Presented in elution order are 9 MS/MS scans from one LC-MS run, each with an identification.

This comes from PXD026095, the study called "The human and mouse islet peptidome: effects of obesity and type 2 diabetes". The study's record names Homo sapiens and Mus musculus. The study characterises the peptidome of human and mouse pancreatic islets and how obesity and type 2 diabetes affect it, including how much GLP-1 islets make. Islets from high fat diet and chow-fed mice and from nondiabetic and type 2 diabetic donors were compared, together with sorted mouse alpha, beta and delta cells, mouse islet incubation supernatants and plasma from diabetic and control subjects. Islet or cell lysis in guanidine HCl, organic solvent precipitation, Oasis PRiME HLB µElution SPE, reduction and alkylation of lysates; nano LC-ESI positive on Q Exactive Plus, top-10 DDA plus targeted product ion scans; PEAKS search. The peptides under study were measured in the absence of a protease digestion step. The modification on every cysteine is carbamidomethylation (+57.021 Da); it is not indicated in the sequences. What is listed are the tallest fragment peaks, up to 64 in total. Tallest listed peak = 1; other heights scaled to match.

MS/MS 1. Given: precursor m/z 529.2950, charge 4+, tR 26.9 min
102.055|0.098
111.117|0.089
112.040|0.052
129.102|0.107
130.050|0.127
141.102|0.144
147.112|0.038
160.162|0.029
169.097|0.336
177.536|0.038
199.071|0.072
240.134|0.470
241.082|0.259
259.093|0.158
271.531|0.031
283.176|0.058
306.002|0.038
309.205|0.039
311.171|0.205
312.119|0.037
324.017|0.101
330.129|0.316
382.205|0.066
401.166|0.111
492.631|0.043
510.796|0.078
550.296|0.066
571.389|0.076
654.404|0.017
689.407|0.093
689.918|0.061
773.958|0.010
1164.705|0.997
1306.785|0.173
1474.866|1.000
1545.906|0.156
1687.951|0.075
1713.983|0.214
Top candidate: [Acetyl]-SEAAPAAPAAAPPAEKAPAKKK, almost certain, 99%
Mass error: -1.1 ppm
Peak assignments:
a1: 102.055
y1-H2O: 129.102
b1: 130.050
internal AP-CO: 141.102
y1: 147.112
internal AP: 169.097
internal AAP: 240.134
b2-H2O: 241.082
b2: 259.093
internal AAPA: 311.171
b3-H2O: 312.119
b3: 330.129
b4: 401.166
y5: 571.389
y14^2+: 689.407
y11: 1164.705
y13: 1306.785
y15: 1474.866
y16: 1545.906
y18: 1713.983

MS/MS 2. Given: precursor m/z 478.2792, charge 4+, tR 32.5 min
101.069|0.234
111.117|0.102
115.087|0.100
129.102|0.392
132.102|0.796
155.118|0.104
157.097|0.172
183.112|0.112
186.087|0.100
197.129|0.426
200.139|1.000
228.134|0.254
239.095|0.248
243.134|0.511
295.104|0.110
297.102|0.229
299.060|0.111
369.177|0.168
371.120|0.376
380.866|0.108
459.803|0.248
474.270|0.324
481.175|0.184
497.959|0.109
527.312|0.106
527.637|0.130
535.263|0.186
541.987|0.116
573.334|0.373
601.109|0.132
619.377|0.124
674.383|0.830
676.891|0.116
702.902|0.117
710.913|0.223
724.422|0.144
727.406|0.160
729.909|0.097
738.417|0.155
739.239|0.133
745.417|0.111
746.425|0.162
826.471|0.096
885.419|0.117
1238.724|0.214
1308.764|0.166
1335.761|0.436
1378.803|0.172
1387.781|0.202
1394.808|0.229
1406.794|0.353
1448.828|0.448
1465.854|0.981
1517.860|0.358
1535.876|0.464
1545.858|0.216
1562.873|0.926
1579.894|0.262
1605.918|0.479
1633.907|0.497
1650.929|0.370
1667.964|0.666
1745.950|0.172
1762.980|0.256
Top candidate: NIDKAKNLRAKAAANAQL, highly likely, 90%
Mass error: +1.0 ppm
Peak assignments:
immonium Q: 101.069
y1: 132.102
a2: 200.139
b2: 228.134
y2-NH3: 243.134
b9^2+: 527.312
b14-H2O^2+: 724.422
b13: 1394.808
b14-NH3: 1448.828
b14: 1465.854
b15-NH3: 1562.873
b15: 1579.894
b16-NH3: 1633.907
b16: 1650.929

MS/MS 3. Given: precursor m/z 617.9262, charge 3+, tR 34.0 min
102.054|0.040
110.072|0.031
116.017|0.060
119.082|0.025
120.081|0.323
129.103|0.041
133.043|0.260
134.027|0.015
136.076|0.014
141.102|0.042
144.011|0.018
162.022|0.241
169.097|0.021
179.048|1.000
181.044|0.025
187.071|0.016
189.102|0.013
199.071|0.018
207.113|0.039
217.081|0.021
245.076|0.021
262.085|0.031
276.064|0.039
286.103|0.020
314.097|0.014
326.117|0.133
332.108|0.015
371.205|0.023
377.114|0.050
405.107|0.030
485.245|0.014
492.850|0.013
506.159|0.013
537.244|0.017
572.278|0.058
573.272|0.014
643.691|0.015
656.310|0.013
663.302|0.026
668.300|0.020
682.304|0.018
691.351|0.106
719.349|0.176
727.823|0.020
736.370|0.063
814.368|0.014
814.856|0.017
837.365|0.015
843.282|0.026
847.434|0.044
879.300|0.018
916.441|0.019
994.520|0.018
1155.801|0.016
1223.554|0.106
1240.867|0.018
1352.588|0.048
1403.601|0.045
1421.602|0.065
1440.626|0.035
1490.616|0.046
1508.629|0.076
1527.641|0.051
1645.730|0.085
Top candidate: VDRSNFKTCDESSFC, almost certain, 99%
Mass error: +0.2 ppm
Peak assignments:
immonium E: 102.054
immonium F: 120.081
immonium C(cam): 133.043
y1: 179.048
internal ES-H2O: 199.071
internal ES: 217.081
internal DE: 245.076
internal TC: 262.085
internal CD: 276.064
internal DES-H2O: 314.097
y2: 326.117
internal DES: 332.108
b3: 371.205
internal TCD: 377.114
internal CDE: 405.107
internal TCDE: 506.159
b5: 572.278
a6: 691.351
b6: 719.349
b14^2+: 837.365
b7: 847.434
b10: 1223.554
b11: 1352.588
b12-H2O: 1421.602
b13-H2O: 1508.629

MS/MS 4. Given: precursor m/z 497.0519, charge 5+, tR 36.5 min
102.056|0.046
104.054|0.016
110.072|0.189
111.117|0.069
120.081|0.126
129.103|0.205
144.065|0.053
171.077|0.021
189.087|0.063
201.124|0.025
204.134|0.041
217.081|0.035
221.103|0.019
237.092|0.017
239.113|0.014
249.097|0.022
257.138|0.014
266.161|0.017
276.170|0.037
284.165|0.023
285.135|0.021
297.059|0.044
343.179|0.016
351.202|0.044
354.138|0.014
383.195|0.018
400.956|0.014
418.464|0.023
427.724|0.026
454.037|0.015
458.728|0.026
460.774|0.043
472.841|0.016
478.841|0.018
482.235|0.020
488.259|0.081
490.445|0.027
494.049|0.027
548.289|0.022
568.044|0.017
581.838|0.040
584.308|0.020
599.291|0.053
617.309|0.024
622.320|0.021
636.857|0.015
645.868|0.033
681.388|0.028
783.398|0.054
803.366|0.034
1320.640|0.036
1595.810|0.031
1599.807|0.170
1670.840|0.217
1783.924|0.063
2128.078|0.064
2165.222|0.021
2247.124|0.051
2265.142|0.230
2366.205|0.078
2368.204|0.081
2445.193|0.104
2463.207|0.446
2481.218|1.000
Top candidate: DTHKSEIAHRFKDLGEEHFKG, almost certain, 99%
Mass error: +1.4 ppm
Peak assignments:
immonium E: 102.056
immonium H: 110.072
immonium F: 120.081
a2: 189.087
y2: 204.134
b2: 217.081
b5^2+: 285.135
y3: 351.202
b3: 354.138
y8^2+: 458.728
b4: 482.235
y4: 488.259
y5-H2O: 599.291
y5: 617.309
b16^3+: 622.320
b13^2+: 783.398
y7: 803.366
y13: 1599.807
y14: 1670.840
y15: 1783.924
y18: 2128.078
y19-H2O: 2247.124
y19: 2265.142
y20: 2366.205
parent: 2481.218

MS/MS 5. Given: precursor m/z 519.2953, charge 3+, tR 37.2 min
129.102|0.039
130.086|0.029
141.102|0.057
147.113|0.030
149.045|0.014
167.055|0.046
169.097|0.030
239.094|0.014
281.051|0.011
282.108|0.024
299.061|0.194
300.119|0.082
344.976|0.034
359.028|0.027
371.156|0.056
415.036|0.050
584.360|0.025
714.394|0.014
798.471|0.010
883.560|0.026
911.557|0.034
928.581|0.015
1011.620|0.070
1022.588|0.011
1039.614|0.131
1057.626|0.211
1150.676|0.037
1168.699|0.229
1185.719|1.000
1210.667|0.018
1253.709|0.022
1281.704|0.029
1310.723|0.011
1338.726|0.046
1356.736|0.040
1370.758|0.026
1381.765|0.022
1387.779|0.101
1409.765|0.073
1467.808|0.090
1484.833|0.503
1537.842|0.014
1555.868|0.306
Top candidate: APSDPRLRQFLQK, highly likely, 90%
Mass error: +0.6 ppm
Peak assignments:
y1-H2O: 129.102
y1-NH3: 130.086
a2: 141.102
y1: 147.113
b2: 169.097
internal PSD-H2O: 282.108
internal PSD: 300.119
b4: 371.156
internal PRLRQF: 798.471
y9-NH3: 1168.699
y9: 1185.719
a11: 1253.709
b11: 1281.704
y11-NH3: 1370.758
a12: 1381.765
y11: 1387.779
b12: 1409.765
y12-NH3: 1467.808
y12: 1484.833
parent: 1555.868

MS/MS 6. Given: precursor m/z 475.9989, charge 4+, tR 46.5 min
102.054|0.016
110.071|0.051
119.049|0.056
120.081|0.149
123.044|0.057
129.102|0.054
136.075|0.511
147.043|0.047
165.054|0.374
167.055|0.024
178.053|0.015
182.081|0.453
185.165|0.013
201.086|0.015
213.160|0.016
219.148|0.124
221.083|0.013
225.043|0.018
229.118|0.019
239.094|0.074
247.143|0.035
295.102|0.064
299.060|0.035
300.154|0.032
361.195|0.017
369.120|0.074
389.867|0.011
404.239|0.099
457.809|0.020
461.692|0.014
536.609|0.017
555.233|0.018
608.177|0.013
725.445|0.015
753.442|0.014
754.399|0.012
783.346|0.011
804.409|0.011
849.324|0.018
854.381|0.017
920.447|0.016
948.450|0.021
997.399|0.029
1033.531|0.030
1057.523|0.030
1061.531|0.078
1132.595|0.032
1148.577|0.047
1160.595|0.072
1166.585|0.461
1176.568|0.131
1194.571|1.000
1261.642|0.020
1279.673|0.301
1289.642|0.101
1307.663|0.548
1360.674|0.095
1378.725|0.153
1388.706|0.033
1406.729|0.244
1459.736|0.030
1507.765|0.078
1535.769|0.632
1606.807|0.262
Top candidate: FVKQHLCGSHLVEALY, almost certain, 99%
Mass error: -0.0 ppm
Peak assignments:
immonium E: 102.054
immonium H: 110.071
immonium F: 120.081
immonium Y: 136.075
y1: 182.081
internal LV-CO: 185.165
internal EA: 201.086
internal LV: 213.160
a2: 219.148
internal VE: 229.118
b2: 247.143
internal VEA: 300.154
a6: 725.445
b6: 753.442
b9: 1057.523
a10: 1166.585
b10-H2O: 1176.568
b10: 1194.571
a11: 1279.673
b11-H2O: 1289.642
b11: 1307.663
b12-H2O: 1388.706
b12: 1406.729
b13: 1535.769
b14: 1606.807

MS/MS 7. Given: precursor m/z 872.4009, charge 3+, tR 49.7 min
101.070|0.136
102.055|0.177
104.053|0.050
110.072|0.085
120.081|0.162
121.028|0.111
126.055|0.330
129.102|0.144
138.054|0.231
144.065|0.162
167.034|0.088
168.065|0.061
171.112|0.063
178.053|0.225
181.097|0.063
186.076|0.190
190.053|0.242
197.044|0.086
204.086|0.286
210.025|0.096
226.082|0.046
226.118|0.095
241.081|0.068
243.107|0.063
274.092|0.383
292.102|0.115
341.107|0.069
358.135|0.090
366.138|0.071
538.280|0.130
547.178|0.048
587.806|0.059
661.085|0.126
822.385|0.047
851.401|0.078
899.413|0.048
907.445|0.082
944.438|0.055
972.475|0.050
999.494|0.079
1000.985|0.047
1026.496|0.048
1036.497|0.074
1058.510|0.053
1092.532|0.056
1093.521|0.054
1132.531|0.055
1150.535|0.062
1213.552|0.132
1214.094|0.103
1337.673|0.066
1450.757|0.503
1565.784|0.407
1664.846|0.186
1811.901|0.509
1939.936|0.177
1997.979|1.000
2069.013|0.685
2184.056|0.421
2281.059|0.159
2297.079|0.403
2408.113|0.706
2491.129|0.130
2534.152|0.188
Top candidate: [Acetyl]-M[Oxidation]QNDAGEFVDLYVPRKCSASNR, almost certain, 99%
Mass error: -3.6 ppm
Peak assignments:
immonium Q: 101.070
immonium E: 102.055
immonium M: 104.053
immonium F: 120.081
b1: 190.053
internal QN: 243.107
internal QND: 358.135
y9^2+: 538.280
b4: 547.178
y10^2+: 587.806
y7: 822.385
y17^2+: 999.494
y18-NH3^2+: 1026.496
y9-NH3: 1058.510
y19^2+: 1092.532
y11: 1337.673
y12: 1450.757
y13: 1565.784
y14: 1664.846
y15: 1811.901
y17: 1997.979
y18: 2069.013
y19: 2184.056
y20-NH3: 2281.059
y21-H2O: 2408.113

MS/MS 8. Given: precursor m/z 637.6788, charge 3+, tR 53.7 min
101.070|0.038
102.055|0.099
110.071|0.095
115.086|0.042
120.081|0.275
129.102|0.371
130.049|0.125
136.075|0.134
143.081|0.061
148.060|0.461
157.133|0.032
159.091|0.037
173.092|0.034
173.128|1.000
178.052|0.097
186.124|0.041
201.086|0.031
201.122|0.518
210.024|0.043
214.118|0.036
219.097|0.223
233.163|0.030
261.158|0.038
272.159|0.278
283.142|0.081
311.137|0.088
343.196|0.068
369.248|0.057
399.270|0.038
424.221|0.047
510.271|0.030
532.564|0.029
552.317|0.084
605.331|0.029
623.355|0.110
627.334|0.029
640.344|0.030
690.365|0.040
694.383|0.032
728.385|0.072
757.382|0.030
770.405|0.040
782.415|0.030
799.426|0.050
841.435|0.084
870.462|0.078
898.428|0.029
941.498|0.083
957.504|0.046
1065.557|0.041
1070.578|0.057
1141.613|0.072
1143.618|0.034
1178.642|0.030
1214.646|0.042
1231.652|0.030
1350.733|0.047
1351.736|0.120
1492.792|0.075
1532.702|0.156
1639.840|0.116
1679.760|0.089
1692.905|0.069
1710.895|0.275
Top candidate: SLAAATGKQELAKYFLAE, highly likely, 90%
Mass error: -0.2 ppm
Peak assignments:
immonium Q: 101.070
immonium E: 102.055
internal AA-CO: 115.086
immonium F: 120.081
y1-H2O: 130.049
immonium Y: 136.075
internal AA: 143.081
y1: 148.060
internal AT: 173.092
a2: 173.128
internal GK: 186.124
y2-H2O: 201.086
b2: 201.122
internal AAA: 214.118
y2: 219.097
internal FL-CO: 233.163
internal FL: 261.158
b3: 272.159
internal YF-CO: 283.142
internal YF: 311.137
b4: 343.196
internal YFL: 424.221
internal AKYF: 510.271
internal KYFL: 552.317
y12-NH3^2+: 690.365
y6: 770.405
y7: 841.435
b10: 957.504
y9-H2O: 1065.557
b11: 1070.578
b12: 1141.613
y16: 1710.895

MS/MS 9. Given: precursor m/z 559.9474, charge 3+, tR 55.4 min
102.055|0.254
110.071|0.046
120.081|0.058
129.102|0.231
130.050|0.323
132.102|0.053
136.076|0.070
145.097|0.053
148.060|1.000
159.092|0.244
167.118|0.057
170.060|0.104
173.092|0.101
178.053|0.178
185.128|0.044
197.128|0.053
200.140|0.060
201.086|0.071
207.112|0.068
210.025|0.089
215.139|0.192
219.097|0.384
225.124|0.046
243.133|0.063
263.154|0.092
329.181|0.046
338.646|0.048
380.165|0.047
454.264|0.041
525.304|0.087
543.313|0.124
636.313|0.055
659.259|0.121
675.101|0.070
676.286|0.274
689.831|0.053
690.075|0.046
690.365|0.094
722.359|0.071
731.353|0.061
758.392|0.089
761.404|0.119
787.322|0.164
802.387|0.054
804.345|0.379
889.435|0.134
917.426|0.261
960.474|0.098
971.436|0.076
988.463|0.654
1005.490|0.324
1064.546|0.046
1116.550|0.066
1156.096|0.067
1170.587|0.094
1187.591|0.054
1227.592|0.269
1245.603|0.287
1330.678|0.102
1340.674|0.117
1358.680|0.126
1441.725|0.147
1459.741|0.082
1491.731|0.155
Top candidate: WSRMDQLAKELTAE, almost certain, 99%
Mass error: +0.7 ppm
Peak assignments:
immonium E: 102.055
y1-H2O: 130.050
internal TA-CO: 145.097
y1: 148.060
immonium W: 159.092
internal TA: 173.092
internal LA: 185.128
internal LT-H2O: 197.128
internal AK: 200.140
y2-H2O: 201.086
internal LT: 215.139
y2: 219.097
internal EL-H2O: 225.124
internal EL: 243.133
internal AKE: 329.181
b5^2+: 338.646
b5-NH3: 659.259
b5: 676.286
y6: 690.365
y7: 761.404
b6-NH3: 787.322
b6: 804.345
a7: 889.435
b7: 917.426
a8: 960.474
b8-NH3: 971.436
b8: 988.463
b9: 1116.550
b10-H2O: 1227.592
b10: 1245.603
b11-H2O: 1340.674
b11: 1358.680
b12-H2O: 1441.725
b12: 1459.741
y13: 1491.731